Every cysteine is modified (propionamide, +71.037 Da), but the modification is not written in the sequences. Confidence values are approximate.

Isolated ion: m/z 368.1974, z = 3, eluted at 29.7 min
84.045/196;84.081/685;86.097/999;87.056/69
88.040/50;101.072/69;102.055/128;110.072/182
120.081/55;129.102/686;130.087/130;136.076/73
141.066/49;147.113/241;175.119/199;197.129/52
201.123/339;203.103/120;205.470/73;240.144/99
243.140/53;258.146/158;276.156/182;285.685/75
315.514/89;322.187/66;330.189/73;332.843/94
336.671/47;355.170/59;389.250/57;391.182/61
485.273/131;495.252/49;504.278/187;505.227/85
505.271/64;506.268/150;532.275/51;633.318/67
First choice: LKQDLNDEK
Conf.: very strong
Mods: none
Calculated mass: 1101.5666 Da
Error: +3.4 ppm
Matched intensity: 63%
Cleavages seen: 6 of 8
Source protein: Thyroid receptor-interacting protein 11 (TRIP11, Q15643)
Residues: 532-540
Measured neutral mass: 1101.570 Da
Residues the ladder does not order: K2-D4
Peaks accounted for: [(86.097, "imm L/I"), (129.102, "y1-H2O"), (84.081, "imm K-NH3"), (147.113, "y1"), (84.045, "imm E-H2O"), (276.156, "y2"), (258.146, "y2-H2O"), (485.273, "b4"), (130.087, "y1-NH3"), (102.055, "imm E"), (505.227, "y4"), (87.056, "imm N"), (101.072, "imm Q"), (391.182, "y3"), (243.140, "b4++"), (88.040, "imm D"), (495.252, "y8++")]

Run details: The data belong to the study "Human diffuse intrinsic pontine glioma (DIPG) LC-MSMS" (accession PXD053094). Sample species: Homo sapiens. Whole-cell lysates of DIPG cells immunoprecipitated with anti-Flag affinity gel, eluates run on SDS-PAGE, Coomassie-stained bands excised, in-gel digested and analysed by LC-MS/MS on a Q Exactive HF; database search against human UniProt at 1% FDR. Experimental condition: material: anti-Flag immunoprecipitate from whole-cell lysate; extract: Flag affinity pull-down, SDS-PAGE gel bands. enzyme=trypsin. The fragmentation method was HCD, and the measurements were made on Q Exactive HF.